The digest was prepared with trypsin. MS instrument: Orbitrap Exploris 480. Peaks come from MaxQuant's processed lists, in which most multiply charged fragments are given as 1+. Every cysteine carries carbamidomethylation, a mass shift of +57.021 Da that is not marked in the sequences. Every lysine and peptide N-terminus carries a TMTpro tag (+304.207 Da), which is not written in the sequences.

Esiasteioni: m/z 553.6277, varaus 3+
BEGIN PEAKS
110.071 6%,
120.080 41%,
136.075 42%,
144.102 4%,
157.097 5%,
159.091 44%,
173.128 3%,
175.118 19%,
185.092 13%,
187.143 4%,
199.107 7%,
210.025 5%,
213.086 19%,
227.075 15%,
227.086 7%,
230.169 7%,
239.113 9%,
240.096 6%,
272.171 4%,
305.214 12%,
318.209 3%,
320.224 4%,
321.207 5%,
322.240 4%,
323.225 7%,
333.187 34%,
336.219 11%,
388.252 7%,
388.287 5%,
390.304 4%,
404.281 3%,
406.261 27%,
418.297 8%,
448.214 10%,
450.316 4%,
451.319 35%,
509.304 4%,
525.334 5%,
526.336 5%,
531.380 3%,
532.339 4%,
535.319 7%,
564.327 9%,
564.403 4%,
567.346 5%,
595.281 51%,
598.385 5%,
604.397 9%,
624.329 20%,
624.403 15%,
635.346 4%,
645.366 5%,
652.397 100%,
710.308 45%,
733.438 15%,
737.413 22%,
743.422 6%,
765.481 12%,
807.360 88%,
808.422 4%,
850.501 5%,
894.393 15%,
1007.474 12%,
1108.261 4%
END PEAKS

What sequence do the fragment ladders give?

Charge 3+ and m/z 553.6277 put the neutral mass of the precursor at 1657.861 Da.

In the y series, reading runs from the C-terminus and begins at water plus a proton (19.018):
y1 175.118: +156.100 = R
y3 333.187: +158.069 = a gap, perhaps A + S, or G + T
y4 448.214: +115.027 = D
y5 595.281: +147.067 = F
y6 710.308: +115.027 = D
y7 807.360: +97.052 = P
y8 894.393: +87.033 = S
y9 1007.474: +113.081 = L/I
Mass difference, last y ion to MH+: 651.39 = an open gap

b series read N-terminus first; origin at a proton (1.007):
b1 406.261: +405.254 = T with the terminal +304.21
b3 652.397: +246.136 = a gap, perhaps F + V
b4 765.481: +113.084 = L/I

What the steps support is T<gap 246.136>LSPDFD<gap 158.069>R; they leave the rest open. Any L could be I.

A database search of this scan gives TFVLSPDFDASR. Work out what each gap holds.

246.136 Da is FV, whose residues add up to 246.137.
158.069 Da is AS, whose residues add up to 158.069.
The peptide's calculated mass is 1657.864 Da.

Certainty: confident, 99%
Identified fragments: 120.080 imm. F, 157.097 SP-CO internal, 175.118 y1, 185.092 SP internal, 213.086 PD internal, 305.214 whole tag, 333.187 y3, 406.261 b1, 448.214 y4, 525.334 a2, 535.319 b2-H2O, 595.281 y5, 624.403 a3, 652.397 b3, 710.308 y6, 765.481 b4, 807.360 y7, 894.393 y8, 1007.474 y9